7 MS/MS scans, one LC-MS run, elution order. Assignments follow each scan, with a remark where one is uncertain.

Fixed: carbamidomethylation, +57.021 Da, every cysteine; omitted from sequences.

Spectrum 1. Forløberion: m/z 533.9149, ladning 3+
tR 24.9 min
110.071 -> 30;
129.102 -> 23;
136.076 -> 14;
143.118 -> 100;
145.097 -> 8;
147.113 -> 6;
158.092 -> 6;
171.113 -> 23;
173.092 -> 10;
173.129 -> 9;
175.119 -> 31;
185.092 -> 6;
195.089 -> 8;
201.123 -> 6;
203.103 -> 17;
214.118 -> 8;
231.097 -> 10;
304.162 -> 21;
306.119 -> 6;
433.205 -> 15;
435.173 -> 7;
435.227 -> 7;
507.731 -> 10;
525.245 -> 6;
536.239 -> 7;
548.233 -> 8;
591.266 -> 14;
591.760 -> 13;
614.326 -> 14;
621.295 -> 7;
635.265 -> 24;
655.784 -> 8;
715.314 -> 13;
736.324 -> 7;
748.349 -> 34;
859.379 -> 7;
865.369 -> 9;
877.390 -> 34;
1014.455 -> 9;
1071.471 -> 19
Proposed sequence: no confident match

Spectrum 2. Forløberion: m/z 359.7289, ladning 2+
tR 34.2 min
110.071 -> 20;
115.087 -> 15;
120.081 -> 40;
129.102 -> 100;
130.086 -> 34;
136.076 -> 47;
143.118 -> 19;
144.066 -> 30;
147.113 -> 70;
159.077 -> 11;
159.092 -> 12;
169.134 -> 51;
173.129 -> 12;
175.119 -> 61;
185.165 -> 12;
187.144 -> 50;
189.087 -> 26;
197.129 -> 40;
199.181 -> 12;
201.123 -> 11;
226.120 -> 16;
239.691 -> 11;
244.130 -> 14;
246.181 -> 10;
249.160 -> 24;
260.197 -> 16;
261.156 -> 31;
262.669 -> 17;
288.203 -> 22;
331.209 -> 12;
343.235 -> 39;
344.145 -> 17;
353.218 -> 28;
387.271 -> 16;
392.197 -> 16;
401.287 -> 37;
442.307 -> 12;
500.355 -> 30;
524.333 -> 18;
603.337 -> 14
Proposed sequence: no confident match

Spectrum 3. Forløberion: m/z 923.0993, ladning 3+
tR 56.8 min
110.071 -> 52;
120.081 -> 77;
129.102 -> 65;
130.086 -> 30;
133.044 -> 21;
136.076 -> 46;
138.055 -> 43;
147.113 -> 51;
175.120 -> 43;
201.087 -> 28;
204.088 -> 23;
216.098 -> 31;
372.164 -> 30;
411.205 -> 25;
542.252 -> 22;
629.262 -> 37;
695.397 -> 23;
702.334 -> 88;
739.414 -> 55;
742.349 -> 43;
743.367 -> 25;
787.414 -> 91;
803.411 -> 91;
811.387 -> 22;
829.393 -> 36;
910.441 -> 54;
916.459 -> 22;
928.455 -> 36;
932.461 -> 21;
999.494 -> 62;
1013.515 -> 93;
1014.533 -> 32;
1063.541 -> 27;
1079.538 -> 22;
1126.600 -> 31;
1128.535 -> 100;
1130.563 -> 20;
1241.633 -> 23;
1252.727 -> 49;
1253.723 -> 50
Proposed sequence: no peptide assigned
A peptide near this m/z would explain some peaks: AYHEQLSVAEITNACFEPANQM(+15.99)VK, charge 3, m/z 922.76; its peaks: 147.113 -> y1+; 372.164 -> b3+; 742.349 -> b6+; 803.411 -> y7+; 928.455 -> b8+; 999.494 -> b9+; 1128.535 -> b10+

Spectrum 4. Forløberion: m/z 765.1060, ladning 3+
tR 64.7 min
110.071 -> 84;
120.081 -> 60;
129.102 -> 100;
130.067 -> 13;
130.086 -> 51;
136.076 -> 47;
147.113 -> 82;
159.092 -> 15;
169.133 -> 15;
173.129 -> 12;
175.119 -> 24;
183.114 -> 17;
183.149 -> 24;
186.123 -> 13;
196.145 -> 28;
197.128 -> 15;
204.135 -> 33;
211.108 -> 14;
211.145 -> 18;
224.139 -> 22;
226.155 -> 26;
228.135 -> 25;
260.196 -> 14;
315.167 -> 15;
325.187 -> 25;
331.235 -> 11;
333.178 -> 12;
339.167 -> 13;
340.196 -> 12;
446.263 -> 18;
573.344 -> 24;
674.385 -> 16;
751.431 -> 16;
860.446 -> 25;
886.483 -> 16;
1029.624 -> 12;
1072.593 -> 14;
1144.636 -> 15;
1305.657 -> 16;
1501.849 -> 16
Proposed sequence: not identified

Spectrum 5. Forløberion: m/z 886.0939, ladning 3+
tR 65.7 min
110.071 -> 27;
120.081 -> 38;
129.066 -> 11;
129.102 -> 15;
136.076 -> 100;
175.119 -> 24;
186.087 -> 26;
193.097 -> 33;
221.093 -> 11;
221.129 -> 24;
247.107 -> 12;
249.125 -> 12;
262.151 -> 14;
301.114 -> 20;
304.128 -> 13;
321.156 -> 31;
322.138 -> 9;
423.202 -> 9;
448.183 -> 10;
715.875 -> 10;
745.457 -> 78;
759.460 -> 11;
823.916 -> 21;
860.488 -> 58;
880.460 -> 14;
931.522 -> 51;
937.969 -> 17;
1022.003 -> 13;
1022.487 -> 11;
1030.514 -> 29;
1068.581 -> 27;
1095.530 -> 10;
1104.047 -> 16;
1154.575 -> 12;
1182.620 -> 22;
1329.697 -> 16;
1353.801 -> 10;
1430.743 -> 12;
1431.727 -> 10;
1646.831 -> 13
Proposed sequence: not identified

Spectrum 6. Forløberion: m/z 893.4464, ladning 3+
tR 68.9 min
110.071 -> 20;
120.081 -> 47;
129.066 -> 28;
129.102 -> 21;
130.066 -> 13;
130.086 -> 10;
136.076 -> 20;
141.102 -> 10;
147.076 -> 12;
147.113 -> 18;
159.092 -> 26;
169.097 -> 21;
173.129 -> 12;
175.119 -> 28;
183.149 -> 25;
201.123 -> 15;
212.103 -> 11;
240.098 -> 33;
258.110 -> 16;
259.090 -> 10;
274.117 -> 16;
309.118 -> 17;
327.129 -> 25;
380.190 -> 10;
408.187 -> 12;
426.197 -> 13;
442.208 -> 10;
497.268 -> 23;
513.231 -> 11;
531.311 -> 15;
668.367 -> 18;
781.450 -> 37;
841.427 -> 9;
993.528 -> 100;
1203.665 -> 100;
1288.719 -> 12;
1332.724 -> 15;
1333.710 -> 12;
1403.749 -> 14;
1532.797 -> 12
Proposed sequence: unassigned

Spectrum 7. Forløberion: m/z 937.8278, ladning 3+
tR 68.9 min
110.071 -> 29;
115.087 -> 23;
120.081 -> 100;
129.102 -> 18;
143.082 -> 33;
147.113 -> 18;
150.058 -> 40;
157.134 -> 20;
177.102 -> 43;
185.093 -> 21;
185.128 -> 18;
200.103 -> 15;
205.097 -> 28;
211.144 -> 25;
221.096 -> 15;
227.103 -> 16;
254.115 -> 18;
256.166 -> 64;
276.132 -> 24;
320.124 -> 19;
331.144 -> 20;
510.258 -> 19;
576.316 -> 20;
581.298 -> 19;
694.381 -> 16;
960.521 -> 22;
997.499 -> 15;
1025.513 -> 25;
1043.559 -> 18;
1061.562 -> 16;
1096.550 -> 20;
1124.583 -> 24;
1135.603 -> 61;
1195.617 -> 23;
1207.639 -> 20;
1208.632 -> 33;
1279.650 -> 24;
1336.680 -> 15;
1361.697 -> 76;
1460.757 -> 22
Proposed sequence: unknown

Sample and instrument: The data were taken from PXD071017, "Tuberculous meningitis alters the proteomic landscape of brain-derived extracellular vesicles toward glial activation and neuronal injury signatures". This one is from Oryctolagus cuniculus. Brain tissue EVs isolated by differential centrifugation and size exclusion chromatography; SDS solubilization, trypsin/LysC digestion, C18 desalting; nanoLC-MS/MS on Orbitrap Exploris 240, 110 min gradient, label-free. The digest was prepared with trypsin. The instrument was Orbitrap Exploris 240.